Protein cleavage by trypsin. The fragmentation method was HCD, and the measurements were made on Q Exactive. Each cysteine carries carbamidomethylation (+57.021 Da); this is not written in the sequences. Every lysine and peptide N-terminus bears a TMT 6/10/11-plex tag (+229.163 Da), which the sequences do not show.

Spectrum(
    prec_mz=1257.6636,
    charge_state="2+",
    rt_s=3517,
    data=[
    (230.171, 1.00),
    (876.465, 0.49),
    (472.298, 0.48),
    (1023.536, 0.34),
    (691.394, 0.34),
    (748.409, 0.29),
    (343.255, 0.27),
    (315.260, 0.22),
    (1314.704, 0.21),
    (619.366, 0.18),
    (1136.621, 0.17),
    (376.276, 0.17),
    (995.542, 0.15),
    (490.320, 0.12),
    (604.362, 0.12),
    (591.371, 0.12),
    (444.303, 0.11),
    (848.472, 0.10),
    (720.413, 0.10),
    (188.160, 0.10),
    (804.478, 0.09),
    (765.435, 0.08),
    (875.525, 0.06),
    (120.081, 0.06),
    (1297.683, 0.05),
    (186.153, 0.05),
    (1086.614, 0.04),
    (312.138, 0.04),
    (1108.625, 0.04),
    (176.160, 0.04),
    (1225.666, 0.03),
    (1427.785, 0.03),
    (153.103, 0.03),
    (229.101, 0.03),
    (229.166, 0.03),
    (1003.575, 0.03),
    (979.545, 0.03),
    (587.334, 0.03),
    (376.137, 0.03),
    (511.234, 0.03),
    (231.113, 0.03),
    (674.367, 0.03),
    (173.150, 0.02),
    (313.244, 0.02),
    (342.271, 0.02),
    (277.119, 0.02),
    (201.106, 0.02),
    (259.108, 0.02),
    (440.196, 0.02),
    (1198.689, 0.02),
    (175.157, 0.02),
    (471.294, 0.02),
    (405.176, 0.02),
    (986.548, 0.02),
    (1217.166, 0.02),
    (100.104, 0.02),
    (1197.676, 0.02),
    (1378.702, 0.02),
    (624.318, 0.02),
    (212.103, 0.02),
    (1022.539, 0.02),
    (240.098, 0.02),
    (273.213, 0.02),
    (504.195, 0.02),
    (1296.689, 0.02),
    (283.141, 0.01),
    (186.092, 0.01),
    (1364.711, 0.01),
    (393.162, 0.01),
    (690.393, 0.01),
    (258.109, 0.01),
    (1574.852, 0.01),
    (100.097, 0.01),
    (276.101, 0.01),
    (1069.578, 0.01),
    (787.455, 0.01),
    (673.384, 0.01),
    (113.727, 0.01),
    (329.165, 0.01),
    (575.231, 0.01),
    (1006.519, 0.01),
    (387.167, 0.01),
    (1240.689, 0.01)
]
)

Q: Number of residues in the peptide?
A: Number of residues: 17.

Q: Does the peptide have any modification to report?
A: Yes. On the peptide: oxidation on M10.

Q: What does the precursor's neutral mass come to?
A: Multiplying (m/z − 1.00728) by 2 gives a neutral mass of 2513.313 Da.

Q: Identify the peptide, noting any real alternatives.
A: IEFEQFLPMM[+15.9949]QAISNNK (fairly high, 85%) / IEFEQFLPM[+15.9949]MQAISNNK (very low, 15%)
Positional isomers that this scan does not fully resolve.

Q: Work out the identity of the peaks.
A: whole tag at 230.17, b5 at 876.47, b2 at 472.30, b6 at 1023.54, y4 at 691.39, b4 at 748.41, b1 at 343.26, a1 at 315.26, y10-CH4SO at 1314.70, b3 at 619.37, b7 at 1136.62, y1 at 376.28, a6 at 995.54, y2 at 490.32, y3 at 604.36, a3 at 591.37, a2 at 444.30, a5 at 848.47, a4 at 720.41, y5 at 804.48, immonium F at 120.08, y8-CH4SO at 1086.61, a7 at 1108.63, parent-CH4SO++ at 1225.67, y11-CH4SO at 1427.79, internal-PM at 229.10, y7 at 1003.58, y3-NH3 at 587.33, internal-PMM[+15.9949] at 376.14, y4-NH3 at 674.37, internal-EF at 277.12, internal-PM-CO at 201.11, internal-EF-H2O at 259.11, internal-FEQ at 405.18, y7-NH3 at 986.55, y10 at 1378.70, internal-EQ-H2O at 240.10, internal-PMM[+15.9949]Q at 504.20, b9 at 1364.71, internal-EQ at 258.11, y12-CH4SO at 1574.85, internal-M[+15.9949]Q at 276.10, y5-NH3 at 787.46, y4-H2O at 673.38, internal-PMM[+15.9949]QA at 575.23, internal-FEQ-H2O at 387.17

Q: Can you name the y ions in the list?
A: y1, y2, y3, y4, y5, y7 and y10.

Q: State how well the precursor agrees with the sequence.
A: The computed m/z is 1257.6605; the error is therefore +2.5 ppm.

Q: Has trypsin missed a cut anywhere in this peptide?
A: None were missed.

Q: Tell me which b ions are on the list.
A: b1, b2, b3, b4, b5, b6, b7 and b9.